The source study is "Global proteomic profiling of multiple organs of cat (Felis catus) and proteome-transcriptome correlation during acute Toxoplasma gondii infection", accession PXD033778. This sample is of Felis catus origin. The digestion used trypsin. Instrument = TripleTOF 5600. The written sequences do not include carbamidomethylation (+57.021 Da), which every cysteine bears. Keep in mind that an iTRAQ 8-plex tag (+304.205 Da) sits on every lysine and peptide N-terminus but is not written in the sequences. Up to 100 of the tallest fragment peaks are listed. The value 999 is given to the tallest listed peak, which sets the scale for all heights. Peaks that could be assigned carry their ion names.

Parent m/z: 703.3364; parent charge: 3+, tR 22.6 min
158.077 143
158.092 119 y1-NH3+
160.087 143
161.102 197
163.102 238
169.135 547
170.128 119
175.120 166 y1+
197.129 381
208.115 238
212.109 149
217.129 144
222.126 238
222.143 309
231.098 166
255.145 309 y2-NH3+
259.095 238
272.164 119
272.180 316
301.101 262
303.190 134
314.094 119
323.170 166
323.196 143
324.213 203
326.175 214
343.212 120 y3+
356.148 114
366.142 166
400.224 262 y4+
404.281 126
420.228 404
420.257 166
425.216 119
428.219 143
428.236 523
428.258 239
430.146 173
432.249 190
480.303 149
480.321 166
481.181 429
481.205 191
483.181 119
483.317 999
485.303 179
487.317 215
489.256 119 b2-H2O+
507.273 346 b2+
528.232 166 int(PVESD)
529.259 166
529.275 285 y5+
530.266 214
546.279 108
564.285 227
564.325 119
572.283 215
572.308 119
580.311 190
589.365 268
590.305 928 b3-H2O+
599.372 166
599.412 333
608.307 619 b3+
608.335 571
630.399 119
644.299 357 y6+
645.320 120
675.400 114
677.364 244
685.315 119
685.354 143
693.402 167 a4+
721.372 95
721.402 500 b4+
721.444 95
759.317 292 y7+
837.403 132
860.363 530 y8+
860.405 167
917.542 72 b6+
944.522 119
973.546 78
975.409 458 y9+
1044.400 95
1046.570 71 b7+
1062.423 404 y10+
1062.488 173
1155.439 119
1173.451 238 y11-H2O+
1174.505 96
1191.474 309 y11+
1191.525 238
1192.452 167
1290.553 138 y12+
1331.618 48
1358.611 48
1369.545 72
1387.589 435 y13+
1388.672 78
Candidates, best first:
1. DSTIPVESDTDDEGAPR - 99%
Calculated mass: 2106.9860 Da; Precursor mass error: +0.7 ppm; Bond coverage: 14 of 16; Source protein: 60S ribosomal export protein NMD3 (NMD3, A0ABI7WTN0); Order not shown by the fragments: D1-S2, A15-P16